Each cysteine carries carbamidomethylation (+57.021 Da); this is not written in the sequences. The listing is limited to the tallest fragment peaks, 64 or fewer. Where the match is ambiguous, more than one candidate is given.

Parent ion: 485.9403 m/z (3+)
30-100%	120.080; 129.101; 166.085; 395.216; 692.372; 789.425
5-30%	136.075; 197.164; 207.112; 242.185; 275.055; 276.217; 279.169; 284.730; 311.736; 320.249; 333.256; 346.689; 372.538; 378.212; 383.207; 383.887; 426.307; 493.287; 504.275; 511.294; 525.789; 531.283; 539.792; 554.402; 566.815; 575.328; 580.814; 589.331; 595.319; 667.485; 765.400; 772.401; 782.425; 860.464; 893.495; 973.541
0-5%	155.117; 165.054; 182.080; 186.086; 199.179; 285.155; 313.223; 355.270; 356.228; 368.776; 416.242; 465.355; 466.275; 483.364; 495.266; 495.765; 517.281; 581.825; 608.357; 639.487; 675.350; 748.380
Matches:
#1 KVQHSNAKNAVLF [high]
Mods: none | Molecular formula: C65H106N20O18 | Theoretical neutral mass: 1454.7994 Da | Intensity explained: 25% | Backbone bonds with an ion: 8 of 12 | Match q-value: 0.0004 | Source protein: AP-2 complex subunit alpha-2 (AP2A2, O94973) | Taxon: Homo sapiens | Precursor neutral mass: 1454.799 Da | Order taken from the database: K1-Q3, S5-A7
Matched peaks: 166.085 (y1); 120.080 (Imm-F); 539.792 (b10^2); 279.169 (y2); 589.331 (b11^2); 765.400 (b7); 504.275 (b9^2); 531.283 (b10-17^2); 493.287 (b4); 893.495 (b8); 383.207 (b7^2); 580.814 (b11-17^2); 495.765 (b9-17^2); 495.266 (b9-18^2); 748.380 (b7-17); 285.155 (int NAV); 356.228 (b3)

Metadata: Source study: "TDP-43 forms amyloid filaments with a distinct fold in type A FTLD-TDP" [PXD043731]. The sample was obtained from Homo sapiens. Digestion protease: chymotrypsin. Acquisition: HCD on Orbitrap Eclipse.